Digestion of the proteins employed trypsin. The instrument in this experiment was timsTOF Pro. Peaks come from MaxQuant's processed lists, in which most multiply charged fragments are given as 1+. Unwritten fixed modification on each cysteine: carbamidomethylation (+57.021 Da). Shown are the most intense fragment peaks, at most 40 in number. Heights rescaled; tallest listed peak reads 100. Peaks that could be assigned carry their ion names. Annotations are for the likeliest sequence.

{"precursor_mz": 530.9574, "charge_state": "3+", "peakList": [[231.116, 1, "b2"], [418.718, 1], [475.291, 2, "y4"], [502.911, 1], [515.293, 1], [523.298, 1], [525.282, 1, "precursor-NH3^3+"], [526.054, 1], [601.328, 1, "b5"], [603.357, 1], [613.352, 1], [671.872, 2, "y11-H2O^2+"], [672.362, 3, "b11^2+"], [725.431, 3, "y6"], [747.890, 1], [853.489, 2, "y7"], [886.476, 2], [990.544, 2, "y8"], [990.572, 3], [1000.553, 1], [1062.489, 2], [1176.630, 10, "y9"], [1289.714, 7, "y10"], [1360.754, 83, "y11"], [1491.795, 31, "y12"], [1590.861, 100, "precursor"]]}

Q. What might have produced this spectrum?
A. VMALWHQLHINTK 99%

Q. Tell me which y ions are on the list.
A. y4, y6, y7, y8, y9, y10, y11 and y12.

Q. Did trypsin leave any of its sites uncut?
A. It has none.

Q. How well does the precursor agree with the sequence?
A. A theoretical m/z of 530.9573 puts the error at +0.2 ppm.

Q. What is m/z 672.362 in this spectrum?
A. mz=672.362; ion=b11^2+; description=the first 11 residues (VMALWHQLHIN), charge 2+